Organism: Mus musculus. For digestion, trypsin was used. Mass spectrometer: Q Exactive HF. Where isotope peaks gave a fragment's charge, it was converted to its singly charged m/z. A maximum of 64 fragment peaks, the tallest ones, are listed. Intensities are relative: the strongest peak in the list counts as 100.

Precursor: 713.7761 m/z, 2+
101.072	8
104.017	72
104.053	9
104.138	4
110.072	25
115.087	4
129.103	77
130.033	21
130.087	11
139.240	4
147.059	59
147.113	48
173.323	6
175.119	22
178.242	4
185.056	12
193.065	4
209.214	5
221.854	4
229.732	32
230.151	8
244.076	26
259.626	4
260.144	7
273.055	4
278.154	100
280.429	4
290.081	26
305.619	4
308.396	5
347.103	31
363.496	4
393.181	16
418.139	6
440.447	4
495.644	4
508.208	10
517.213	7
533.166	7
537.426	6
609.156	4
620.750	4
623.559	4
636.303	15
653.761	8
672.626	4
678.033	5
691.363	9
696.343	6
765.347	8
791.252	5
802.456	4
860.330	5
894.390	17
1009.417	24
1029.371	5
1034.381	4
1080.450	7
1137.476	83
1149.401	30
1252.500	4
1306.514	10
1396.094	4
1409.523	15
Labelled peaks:
* 104.05 = imm M
* 129.10 = y1-H2O
* 130.09 = y1-NH3
* 147.06 = a1
* 147.11 = y1
* 260.14 = y2-H2O
* 278.15 = y2
* 290.08 = b2
* 347.10 = b3
* 393.18 = y3
* 418.14 = b4
* 508.21 = y4
* 533.17 = b5
* 636.30 = y5
* 765.35 = y6
* 791.25 = b7
* 894.39 = y7
* 1009.42 = y8
* 1034.38 = b9
* 1080.45 = y9
* 1137.48 = y10
* 1149.40 = b10
* 1252.50 = y11
What it could be:
#1 C[+71.0371]DGADEEKDDMK, 90%
Calculated monoisotopic mass: 1425.5388 Da; Precursor error: -0.8 ppm; Share of listed intensity explained: 60%; Bonds covered: 11 of 11; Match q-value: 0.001; Protein's organism: Mus musculus; Order taken from the database: none